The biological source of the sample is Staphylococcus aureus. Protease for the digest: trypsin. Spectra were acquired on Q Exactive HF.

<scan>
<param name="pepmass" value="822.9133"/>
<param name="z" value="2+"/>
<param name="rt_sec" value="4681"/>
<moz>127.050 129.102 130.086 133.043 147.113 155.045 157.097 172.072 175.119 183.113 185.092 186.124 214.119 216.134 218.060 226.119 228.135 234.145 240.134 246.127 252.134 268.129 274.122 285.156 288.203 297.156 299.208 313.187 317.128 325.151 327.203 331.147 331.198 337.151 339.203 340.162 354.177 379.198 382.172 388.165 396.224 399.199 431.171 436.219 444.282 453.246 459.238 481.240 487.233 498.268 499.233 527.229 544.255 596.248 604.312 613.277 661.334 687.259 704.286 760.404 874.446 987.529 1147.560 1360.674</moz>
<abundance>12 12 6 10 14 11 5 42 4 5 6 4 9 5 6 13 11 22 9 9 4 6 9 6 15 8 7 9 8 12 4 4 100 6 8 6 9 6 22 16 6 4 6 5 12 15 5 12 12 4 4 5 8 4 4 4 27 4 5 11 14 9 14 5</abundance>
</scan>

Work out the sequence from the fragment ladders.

The 2+ precursor at m/z 822.9133 corresponds to a neutral mass of 1643.812 Da.

y series from the C-terminal end, starting value H2O + H+ (19.018):
y1 147.113: +128.095 = K
y2 234.145: +87.032 = S
y3 331.198: +97.053 = P
y4 444.282: +113.084 = L/I
y5 604.312: +160.030 = C(+57.02)
y6 661.334: +57.022 = G
y7 760.404: +99.070 = V
y8 874.446: +114.042 = N
y9 987.529: +113.083 = L/I
y10 1147.560: +160.031 = C(+57.02)
y ion 1360.674: +213.114 = possibly G + R, or N + V
Delta (MH+ - last y): 284.15 = possibly F + H, or Q + R

b series read N-terminus first; origin at a proton (1.007):
b2 172.072: +171.065 = possibly G + N
b3 285.156: +113.084 = L/I
b ion 399.199: +114.043 = a gap consistent with N, or G + G
b ion 498.268: +99.069 = V

From these steps alone: [gap 171.065]L[gap 114.043]VC(cam)LNVGC(cam)LPSK. Read L as L or I.

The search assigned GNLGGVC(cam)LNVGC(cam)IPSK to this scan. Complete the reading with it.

GN accounts for the 171.065 gap (calc. 171.064).
GG accounts for the 114.043 gap (calc. 114.043).
The whole peptide comes to 1643.812 Da, against 1643.812 measured.

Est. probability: 99%
Marked peaks:
147.11 y1
234.15 y2
331.20 y3
444.28 y4
604.31 y5
661.33 y6
760.40 y7
874.45 y8
987.53 y9
1147.56 y10
1360.67 y13
172.07 b2
285.16 b3
399.20 b5
498.27 b6
129.10 y1-H2O
130.09 y1-NH3
216.13 y2-H2O
313.19 y3-H2O
155.05 b2-NH3
268.13 b3-NH3
325.15 b4-NH3
382.17 b5-NH3
481.24 b6-NH3
157.10 int. GV
185.09 int. PS
186.12 int. NV-CO
214.12 int. NV
218.06 int. GC(cam)
228.14 int. NL
246.13 int. C(cam)L-CO
274.12 int. C(cam)L
317.13 int. GVC(cam)
327.20 int. LNV
388.17 int. C(cam)LN
431.17 int. NVGC(cam)
487.23 int. VC(cam)LN
133.04 imm C(cam)